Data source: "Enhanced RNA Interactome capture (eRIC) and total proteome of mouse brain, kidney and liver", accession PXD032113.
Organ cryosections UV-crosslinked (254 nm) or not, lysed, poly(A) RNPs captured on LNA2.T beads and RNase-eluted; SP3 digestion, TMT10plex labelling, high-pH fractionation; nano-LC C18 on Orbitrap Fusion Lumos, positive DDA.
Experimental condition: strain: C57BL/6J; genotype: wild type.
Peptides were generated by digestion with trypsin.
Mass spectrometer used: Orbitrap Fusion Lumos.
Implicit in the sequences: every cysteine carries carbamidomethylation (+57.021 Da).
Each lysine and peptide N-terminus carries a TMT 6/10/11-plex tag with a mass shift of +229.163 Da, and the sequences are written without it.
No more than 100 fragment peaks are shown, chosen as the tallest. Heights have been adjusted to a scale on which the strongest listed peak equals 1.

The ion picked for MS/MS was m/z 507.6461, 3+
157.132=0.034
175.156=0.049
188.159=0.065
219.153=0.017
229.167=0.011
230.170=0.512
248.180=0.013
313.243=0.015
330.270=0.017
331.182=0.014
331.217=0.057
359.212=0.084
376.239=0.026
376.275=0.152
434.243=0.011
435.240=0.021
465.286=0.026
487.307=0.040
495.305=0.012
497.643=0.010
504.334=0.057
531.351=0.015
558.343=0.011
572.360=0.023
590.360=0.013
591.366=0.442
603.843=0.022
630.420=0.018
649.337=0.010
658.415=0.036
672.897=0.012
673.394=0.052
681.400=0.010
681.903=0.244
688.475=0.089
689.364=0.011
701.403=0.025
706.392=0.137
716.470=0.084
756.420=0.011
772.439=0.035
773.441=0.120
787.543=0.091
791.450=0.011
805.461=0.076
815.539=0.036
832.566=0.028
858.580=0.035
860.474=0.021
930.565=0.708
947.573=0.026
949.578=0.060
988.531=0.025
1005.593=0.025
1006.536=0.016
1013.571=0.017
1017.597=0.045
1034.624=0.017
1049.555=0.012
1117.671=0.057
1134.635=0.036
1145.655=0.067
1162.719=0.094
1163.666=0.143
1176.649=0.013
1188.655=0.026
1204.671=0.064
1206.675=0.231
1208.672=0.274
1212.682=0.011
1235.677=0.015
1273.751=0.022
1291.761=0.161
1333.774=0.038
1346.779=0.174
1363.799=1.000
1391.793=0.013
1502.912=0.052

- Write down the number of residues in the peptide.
  Its length is 7 residues.

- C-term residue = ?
  K, lysine.

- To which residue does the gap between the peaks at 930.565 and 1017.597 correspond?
  With a residue mass of 87.032, serine (S) matches the gap of 87.032.

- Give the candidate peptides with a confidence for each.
  EKVDSQK, probability 0.99

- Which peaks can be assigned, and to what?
  230.170 -> intact tag | 331.217 -> a_1 | 359.212 -> b_1 | 376.275 -> y_1 | 487.307 -> y_2-NH3 | 504.334 -> y_2 | 572.360 -> int(KVD) | 591.366 -> y_3 | 688.475 -> a_2 | 689.364 -> y_4-NH3 | 706.392 -> y_4 | 716.470 -> b_2 | 787.543 -> a_3 | 805.461 -> y_5 | 815.539 -> b_3 | 930.565 -> b_4 | 1017.597 -> b_5 | 1145.655 -> b_6 | 1162.719 -> y_6

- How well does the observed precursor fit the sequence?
  The m/z should be 507.6466 in theory, so the error is -0.9 ppm.

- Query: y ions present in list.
  y1, y2, y3, y4, y5 and y6.